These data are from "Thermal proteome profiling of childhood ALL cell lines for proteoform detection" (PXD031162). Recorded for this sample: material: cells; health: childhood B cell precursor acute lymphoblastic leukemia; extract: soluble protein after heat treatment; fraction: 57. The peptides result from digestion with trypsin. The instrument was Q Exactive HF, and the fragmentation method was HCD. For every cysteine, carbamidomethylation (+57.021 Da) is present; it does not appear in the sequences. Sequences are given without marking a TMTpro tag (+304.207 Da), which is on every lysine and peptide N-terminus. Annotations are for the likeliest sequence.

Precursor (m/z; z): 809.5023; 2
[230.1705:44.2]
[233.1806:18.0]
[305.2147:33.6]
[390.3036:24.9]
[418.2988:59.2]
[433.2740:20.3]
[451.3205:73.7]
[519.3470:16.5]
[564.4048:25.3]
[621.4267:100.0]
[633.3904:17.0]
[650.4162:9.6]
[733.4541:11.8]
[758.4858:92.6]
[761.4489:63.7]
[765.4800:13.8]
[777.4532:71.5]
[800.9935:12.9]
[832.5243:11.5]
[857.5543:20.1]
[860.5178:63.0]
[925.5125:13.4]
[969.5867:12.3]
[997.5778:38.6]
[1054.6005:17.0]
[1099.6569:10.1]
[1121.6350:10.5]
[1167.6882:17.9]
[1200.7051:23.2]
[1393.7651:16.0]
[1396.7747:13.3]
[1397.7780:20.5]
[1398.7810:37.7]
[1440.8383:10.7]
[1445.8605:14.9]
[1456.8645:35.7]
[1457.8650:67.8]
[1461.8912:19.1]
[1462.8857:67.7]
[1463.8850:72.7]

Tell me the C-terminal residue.
Lysine (K)

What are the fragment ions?
ion	m/z
y3	621.4267
y4	758.4858
y1	451.3205
b4	761.4489
b5	860.5178
b1	418.2988
b6	997.5778
tag ion	305.2147
y2	564.4048
a1	390.3036
y8	1200.7051
y5	857.5543
b8	1167.6882
b7	1054.6005
b3	633.3904
b2	519.3470
precursor-NH3^2+	800.9935
a6	969.5867
a4	733.4541
a5	832.5243
y7	1099.6569

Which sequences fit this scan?
ITNQVHGLK
Assignment confidence: 0.99

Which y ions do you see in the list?
y1, y2, y3, y4, y5, y7 and y8.

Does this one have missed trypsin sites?
None present.